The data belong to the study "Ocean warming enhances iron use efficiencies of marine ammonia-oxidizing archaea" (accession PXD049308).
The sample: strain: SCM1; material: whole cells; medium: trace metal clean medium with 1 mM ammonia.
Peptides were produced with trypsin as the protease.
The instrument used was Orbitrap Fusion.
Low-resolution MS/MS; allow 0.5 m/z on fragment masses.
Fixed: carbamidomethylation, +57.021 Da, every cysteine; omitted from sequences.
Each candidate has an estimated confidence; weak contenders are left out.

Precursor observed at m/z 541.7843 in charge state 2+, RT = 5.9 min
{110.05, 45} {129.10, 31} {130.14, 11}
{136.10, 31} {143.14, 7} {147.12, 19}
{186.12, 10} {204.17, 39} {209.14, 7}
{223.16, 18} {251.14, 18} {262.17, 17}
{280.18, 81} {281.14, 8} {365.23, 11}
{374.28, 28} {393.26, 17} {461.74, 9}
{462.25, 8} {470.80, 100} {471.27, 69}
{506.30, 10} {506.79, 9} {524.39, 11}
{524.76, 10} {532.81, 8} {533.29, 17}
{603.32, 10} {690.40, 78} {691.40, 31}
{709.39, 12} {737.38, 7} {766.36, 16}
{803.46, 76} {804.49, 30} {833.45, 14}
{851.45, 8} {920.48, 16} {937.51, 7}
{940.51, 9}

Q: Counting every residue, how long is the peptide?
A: Length: 11 residues.

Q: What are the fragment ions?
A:
147.12: y1
204.17: y2
374.28: y4
603.32: y6
690.40: y7
803.46: y8
940.51: y9
470.80: y9++
506.30: y10++
143.14: b2
280.18: b3
393.26: b4
709.39: b7
766.36: b8
129.10: y1-H2O
186.12: y2-H2O
461.74: y9-H2O++
262.17: b3-H2O
462.25: b5-H2O
365.23: a4
851.45: a9
532.81: prec-H2O++
110.05: immonium H
691.40: y7 isotope
804.49: y8 isotope

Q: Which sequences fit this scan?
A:
1. AAHLSNDGLGK (confident, 99%)